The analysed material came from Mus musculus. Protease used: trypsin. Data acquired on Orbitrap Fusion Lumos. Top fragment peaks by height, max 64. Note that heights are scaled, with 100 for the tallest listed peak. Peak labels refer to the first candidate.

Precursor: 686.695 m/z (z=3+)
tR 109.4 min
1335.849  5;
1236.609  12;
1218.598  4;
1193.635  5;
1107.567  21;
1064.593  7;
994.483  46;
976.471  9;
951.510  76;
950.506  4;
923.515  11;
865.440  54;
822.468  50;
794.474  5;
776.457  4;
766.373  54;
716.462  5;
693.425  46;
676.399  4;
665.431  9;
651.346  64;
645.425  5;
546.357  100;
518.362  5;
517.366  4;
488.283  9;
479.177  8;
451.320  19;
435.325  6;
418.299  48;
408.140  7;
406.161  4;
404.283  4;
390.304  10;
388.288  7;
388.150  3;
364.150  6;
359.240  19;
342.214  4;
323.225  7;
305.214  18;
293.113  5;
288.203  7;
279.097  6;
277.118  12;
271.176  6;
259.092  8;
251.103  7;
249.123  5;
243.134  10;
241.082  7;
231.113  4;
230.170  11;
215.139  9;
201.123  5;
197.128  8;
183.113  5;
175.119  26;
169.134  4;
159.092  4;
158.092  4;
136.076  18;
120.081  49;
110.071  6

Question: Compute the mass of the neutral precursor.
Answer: Result 2057.063 Da; calc: (m/z − 1.00728) × 3.

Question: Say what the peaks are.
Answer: [(120.081, "imm(F)"), (136.076, "imm(Y)"), (158.092, "y1-NH3"), (175.119, "y1"), (215.139, "EL-CO internal"), (241.082, "EE-H2O internal"), (243.134, "EL internal"), (249.123, "FE-CO internal"), (251.103, "DY-CO internal"), (259.092, "EE internal"), (271.176, "y2-NH3"), (277.118, "FE internal"), (279.097, "DY internal"), (288.203, "y2"), (293.113, "YE internal"), (305.214, "cleaved tag"), (342.214, "y3-NH3"), (359.240, "y3"), (364.150, "YEA internal"), (388.150, "FEE-H2O internal"), (390.304, "a1"), (406.161, "FEE internal"), (408.140, "DYE internal"), (418.299, "b1"), (479.177, "DYEA internal"), (488.283, "y4"), (518.362, "a2"), (546.357, "b2"), (651.346, "y5"), (665.431, "a3"), (676.399, "b3-NH3"), (693.425, "b3"), (766.373, "y6"), (794.474, "a4"), (822.468, "b4"), (865.440, "y7"), (923.515, "a5"), (951.510, "b5"), (976.471, "y8-H2O"), (994.483, "y8"), (1064.593, "b6"), (1107.567, "y9"), (1193.635, "b7"), (1218.598, "y10-H2O"), (1236.609, "y10")]

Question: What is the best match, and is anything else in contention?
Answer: (+304.21)-LQFEELEVDYEAIR
Estimated probability: 99%

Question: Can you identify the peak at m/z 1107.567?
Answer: The ion y9 gives the peak at m/z 1107.567; it corresponds to the last 9 residues (LEVDYEAIR), charge 1+.